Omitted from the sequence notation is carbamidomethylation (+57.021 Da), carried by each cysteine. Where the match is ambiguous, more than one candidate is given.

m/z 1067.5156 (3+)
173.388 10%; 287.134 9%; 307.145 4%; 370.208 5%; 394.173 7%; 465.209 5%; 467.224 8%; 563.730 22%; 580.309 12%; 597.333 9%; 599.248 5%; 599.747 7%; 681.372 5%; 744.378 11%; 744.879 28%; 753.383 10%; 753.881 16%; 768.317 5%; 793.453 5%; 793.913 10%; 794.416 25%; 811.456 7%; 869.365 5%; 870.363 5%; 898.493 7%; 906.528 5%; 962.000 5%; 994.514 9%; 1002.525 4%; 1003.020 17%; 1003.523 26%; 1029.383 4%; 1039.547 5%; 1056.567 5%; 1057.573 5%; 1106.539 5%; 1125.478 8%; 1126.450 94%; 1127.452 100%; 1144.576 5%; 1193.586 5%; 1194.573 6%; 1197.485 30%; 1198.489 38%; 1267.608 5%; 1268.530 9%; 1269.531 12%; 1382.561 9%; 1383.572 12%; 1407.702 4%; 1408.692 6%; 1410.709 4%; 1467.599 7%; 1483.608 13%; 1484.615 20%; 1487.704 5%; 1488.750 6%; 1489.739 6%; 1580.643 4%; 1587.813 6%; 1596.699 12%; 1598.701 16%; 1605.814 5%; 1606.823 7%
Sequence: QAGINITLSSASFNTVITNAAPCTSSQ(deam)ASCK (good)
Modified residues: deamidation on Q27
Formula: C132H218N38O50S2
Calculated mass: 3199.5125 Da
Backbone bonds with an ion: 17 of 30
From protein: Periplasmic oligopeptide-binding protein (oppA, A0A0D8FXN5)
Protein's organism: Ferrimicrobium acidiphilum
Residues the ladder does not order: Q1-I4, N5-I6, T7-L8, S10-A11, S12-V16, S25-Q27, C30-K31
Fragment matches:
- 287.134: int(TNA)
- 307.145: y2
- 370.208: b4
- 394.173: y3
- 465.209: y4
- 467.224: b5-NH3
- 563.730: y10^2+
- 580.309: b6-NH3
- 597.333: b6
- 599.248: y11^2+
- 768.317: y7
- 793.453: b8-H2O
- 811.456: b8
- 869.365: y8
- 870.363: y8 M+1
- 898.493: b9
- 1029.383: y9
- 1039.547: b11-NH3
- 1056.567: b11
- 1057.573: b11 M+1
- 1126.450: y10
- 1127.452: y10 M+1
- 1197.485: y11
- 1198.489: y11 M+1
- 1268.530: y12
- 1269.531: y12 M+1
- 1382.561: y13
- 1383.572: y13 M+1
- 1483.608: y14
- 1484.615: y14 M+1
- 1488.750: b15-NH3
- 1587.813: b16-NH3
- 1596.699: y15

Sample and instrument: The sample is from Ferrimicrobium acidiphilum DSM 19497. Conditions of this sample: run type: fraction series; strain: DSM 19497; material: cells; fraction: basic reverse phase fraction 02. The peptides result from digestion with trypsin. Precursors were fragmented using HCD; instrument: Orbitrap Fusion.